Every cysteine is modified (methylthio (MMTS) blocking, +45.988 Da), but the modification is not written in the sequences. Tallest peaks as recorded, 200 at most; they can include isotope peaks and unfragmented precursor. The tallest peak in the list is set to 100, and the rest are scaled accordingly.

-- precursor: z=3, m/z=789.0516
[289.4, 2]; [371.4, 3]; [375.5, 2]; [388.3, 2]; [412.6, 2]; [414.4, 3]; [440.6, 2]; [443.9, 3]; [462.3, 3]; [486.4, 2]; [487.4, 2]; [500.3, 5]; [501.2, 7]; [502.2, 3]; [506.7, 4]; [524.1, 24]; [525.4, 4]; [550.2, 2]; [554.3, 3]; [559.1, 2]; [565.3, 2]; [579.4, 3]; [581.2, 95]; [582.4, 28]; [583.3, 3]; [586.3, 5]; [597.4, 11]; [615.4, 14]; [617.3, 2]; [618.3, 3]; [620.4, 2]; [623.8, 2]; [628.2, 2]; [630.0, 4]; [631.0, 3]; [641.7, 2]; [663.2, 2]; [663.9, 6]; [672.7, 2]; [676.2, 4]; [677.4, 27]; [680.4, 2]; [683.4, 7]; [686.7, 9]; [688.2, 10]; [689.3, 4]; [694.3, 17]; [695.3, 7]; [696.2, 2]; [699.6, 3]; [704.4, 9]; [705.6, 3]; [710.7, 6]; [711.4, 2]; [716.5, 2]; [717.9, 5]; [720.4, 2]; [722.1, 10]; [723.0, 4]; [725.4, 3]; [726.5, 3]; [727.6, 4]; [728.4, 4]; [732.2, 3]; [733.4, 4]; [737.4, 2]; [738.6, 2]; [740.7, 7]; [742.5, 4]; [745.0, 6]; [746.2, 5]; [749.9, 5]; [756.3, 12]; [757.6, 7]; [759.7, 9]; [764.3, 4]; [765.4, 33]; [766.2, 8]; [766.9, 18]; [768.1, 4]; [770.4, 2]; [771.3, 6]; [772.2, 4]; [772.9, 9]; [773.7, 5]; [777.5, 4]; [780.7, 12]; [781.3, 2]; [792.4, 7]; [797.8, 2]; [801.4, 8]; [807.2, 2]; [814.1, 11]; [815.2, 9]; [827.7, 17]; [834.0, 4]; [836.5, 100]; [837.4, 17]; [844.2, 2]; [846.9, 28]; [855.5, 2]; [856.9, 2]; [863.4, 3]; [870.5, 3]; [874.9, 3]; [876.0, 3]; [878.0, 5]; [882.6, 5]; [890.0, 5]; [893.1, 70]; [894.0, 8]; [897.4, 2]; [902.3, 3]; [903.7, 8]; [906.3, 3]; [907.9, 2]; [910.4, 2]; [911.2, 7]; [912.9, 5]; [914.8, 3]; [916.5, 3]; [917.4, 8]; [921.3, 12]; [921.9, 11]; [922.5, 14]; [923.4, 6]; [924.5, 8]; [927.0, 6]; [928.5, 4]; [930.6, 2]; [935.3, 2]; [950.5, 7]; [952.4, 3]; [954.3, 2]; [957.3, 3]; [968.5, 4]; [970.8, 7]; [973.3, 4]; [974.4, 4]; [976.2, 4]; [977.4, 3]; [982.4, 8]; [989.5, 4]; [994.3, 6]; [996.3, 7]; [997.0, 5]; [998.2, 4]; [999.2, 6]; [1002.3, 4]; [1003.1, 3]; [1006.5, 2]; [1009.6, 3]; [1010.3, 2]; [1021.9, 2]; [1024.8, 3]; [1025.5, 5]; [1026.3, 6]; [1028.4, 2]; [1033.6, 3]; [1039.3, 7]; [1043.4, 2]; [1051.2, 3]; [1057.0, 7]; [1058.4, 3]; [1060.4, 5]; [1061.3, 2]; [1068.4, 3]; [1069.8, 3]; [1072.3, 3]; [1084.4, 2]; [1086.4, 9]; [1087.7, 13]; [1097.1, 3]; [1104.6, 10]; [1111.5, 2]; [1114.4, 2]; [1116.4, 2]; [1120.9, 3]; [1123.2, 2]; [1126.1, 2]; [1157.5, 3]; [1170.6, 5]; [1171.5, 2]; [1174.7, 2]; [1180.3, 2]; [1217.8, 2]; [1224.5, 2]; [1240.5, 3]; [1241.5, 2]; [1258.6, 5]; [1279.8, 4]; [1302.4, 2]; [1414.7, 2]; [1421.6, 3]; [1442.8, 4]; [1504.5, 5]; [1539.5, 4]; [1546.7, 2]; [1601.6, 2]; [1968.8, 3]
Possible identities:
* LDDTGIATDALATLASAALGCEAR (confidence 99%)
Mods: only the fixed ones | Mass error: +1.2 ppm | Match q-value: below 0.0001 | From protein: Fibronectin type-III domain-containing protein (BEMITA_LOCUS4345, A0A9P0A811) | Location: 358-381 | Observed mass: 2364.133 Da
Peak annotations:
- 524.1: y4
- 581.2: y5
- 694.3: y6
- 765.4: y7
- 615.4: b6
- 1086.4: b11
- 1157.5: b12
- 1258.6: b13
- 686.7: b14++
- 1442.8: b15
- 722.1: b15++
- 801.4: b17++
- 893.1: b19++
- 921.3: b20++
- 597.4: b6-H2O
- 756.3: b16-H2O++
- 827.7: b18-H2O++
- 677.4: b14-H2O++ or y6-NH3
- 688.2: y14-H2O++ or y14-NH3++
- 836.5: y8 or b18++
- 695.3: y6 isotope
- 766.2: y7 isotope

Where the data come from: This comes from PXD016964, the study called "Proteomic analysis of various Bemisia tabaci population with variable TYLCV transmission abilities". The specimen is from Bemisia tabaci. The sample: material: whole adult insects; medium: cotton seedlings. Proteolytic enzyme: trypsin. The instrument was LTQ Orbitrap Velos. Fragment tolerance: 0.5 m/z.